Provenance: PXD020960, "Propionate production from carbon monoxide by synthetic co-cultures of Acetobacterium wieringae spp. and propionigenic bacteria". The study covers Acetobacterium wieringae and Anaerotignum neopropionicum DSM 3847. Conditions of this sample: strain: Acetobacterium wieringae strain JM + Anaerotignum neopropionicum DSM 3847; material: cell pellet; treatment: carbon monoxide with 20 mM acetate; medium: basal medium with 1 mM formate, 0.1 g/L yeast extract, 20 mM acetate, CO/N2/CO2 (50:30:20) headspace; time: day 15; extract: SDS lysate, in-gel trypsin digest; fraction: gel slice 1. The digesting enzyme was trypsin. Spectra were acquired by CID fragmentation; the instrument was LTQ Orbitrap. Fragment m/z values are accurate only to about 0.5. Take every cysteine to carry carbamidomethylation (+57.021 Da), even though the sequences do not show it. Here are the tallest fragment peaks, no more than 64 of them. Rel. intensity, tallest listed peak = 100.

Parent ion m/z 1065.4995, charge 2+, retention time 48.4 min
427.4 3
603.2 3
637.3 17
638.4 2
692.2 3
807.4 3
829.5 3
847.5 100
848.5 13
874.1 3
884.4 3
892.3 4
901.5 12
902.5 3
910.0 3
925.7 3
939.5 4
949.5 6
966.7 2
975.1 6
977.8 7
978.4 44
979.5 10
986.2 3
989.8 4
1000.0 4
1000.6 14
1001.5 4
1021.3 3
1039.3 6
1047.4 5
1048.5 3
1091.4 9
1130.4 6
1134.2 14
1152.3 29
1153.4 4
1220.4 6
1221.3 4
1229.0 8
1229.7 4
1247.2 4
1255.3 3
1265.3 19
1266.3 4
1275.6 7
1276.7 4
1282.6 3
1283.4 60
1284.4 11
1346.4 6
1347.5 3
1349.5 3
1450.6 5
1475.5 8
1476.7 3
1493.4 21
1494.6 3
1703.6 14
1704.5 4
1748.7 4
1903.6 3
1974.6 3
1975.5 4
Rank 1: GKDGLSDEVVAGFAECIEAY
Confidence: 80%
Precursor neutral mass: 2128.984 Da
Marked peaks: y5-H2O at 637.3; b10 at 1000.6; b9 at 901.5; b15 at 1475.5; b13 at 1275.6; y10 at 1130.4; b13 iso1 at 1276.7; b10 iso1 at 1001.5; b17 at 1748.7; b9 iso1 at 902.5; b15 iso1 at 1476.7; b9-NH3 at 884.4; y5-H2O iso1 at 638.4